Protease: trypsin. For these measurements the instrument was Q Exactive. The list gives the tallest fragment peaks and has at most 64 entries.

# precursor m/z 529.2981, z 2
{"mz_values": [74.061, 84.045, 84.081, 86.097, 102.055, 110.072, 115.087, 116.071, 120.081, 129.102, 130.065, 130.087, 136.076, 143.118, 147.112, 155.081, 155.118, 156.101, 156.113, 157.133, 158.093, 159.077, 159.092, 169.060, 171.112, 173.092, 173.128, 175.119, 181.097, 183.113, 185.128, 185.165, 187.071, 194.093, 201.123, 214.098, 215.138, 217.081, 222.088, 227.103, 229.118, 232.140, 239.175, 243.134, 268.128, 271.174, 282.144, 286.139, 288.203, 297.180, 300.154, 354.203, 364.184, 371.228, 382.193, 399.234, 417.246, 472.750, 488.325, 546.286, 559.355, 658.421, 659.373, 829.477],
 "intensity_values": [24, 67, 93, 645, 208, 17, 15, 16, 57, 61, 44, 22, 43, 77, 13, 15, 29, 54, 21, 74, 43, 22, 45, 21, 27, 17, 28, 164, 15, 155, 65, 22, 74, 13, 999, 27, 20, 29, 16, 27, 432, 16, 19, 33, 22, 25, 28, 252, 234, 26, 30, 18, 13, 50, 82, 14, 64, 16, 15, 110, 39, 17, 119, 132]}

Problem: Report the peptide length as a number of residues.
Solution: It has 9 residues.

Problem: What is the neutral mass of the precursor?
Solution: A neutral mass of 1056.582 Da follows from (m/z − 1.00728) × 2.

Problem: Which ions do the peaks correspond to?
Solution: 175.119 is y1, 288.203 is y2, 417.246 is y3, 546.286 is y4, 659.373 is y5, 829.477 is y7, 229.118 is b2, 286.139 is b3, 158.093 is y1-NH3, 271.174 is y2-NH3, 399.234 is y3-H2O, 268.128 is b3-H2O, 201.123 is a2, 143.118 is internal-GL-CO, 159.077 is internal-EG-CO, 169.060 is internal-EG-H2O, 171.112 is internal-GL, 187.071 is internal-EG, 215.138 is internal-LE-CO, 243.134 is internal-LE, 282.144 is internal-EGL-H2O, 300.154 is internal-EGL, 84.045 is imm E-H2O, 86.097 is imm L/I, 102.055 is imm E

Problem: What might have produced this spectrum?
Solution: VEGLLEEIR
Confidence in the match: 0.99

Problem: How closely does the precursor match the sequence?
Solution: The error is +0.1 ppm relative to the theoretical m/z of 529.2980.

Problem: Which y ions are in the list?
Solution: y1, y2, y3, y4, y5 and y7.

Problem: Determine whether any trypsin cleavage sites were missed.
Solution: None were missed.